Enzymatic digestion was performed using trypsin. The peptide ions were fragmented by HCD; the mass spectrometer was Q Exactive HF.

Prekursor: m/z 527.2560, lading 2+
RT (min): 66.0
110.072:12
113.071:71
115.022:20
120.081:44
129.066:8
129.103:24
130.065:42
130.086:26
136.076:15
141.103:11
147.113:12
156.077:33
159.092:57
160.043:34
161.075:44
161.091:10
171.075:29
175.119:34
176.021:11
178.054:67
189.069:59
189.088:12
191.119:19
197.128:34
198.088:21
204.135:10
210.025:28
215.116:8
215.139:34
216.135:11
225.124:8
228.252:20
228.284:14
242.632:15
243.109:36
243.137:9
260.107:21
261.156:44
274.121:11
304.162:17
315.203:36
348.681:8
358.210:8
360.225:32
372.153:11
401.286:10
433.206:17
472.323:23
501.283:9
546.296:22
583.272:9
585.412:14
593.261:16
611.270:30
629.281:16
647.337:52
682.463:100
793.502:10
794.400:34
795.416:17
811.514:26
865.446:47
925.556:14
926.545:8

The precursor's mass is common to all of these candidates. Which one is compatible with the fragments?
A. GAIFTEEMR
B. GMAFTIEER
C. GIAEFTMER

B
The matched b and y ions number 2 for A, 9 for B and 2 for C.

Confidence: 0.99
Ion assignments: {"189.069": "b2+", "647.337": "y5+", "865.446": "y7+", "120.081": "imm. F", "161.075": "a2+", "175.119": "y1+", "794.400": "y6+", "546.296": "y4+", "260.107": "b3+", "304.162": "y2+", "433.206": "y3+"}